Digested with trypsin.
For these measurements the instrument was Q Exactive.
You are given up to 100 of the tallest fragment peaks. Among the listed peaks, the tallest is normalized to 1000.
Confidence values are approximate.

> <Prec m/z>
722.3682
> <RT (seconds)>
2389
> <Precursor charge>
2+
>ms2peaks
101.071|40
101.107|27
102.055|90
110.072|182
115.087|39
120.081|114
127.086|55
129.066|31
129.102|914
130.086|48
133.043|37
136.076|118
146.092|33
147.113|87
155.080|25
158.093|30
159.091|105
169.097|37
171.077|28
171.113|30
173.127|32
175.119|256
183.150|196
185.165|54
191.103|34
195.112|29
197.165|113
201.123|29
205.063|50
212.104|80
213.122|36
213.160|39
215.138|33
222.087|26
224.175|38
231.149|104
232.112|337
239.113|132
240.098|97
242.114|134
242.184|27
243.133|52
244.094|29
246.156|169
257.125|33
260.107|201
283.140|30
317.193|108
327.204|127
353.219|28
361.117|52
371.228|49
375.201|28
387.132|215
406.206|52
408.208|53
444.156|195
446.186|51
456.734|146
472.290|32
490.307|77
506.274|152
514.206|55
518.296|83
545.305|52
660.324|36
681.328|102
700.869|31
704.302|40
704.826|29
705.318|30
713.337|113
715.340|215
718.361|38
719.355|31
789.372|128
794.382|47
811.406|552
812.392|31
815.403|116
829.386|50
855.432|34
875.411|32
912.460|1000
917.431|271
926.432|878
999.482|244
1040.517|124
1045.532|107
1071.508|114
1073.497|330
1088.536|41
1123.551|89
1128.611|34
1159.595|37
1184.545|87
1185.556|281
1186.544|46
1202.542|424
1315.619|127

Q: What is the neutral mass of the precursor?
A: Applying (m/z − 1.00728) × 2 yields 1442.722 Da.

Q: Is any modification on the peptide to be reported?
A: No, none to report.

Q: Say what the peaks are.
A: a1 at 101.107, immonium E at 102.055, immonium F at 120.081, y1-NH3 at 158.093, y1 at 175.119, b2-H2O at 224.175, b2 at 242.184, y2 at 246.156, b3-H2O at 353.219, b3 at 371.228, y3 at 375.201, b4 at 518.296, y6 at 715.340, y7 at 829.386, y8 at 926.432, y9 at 1073.497, y10-H2O at 1184.545, y10 at 1202.542, y11 at 1315.619

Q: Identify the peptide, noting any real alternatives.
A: KIEFPNPNEEAR
Probability: 99%
Also possible: none close